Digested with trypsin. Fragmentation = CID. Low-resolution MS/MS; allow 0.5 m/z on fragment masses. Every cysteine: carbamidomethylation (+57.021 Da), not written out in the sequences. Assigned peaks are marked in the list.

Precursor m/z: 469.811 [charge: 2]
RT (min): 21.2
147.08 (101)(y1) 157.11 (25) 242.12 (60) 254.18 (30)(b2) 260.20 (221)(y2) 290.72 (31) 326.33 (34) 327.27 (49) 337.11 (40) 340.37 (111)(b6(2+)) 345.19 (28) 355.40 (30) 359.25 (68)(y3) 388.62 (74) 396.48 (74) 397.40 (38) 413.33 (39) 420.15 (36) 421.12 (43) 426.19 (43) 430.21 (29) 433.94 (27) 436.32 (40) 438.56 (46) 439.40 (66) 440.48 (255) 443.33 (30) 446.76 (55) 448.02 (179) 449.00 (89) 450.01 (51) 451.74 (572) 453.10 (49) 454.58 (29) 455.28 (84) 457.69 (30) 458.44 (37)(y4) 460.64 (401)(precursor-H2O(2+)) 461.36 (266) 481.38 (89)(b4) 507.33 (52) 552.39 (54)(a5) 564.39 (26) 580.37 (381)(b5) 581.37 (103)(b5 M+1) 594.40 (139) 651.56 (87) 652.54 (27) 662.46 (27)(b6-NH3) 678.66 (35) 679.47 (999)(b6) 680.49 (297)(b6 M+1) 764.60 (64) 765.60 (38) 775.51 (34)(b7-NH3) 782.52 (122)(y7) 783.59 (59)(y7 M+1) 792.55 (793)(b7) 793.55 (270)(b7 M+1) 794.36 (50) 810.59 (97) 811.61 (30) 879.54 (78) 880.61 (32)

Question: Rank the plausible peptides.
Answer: RPVQVVLK - near certain

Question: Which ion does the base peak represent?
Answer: The ion at m/z 679.47 is b6, corresponding to the first 6 residues (RPVQVV), charge 1+.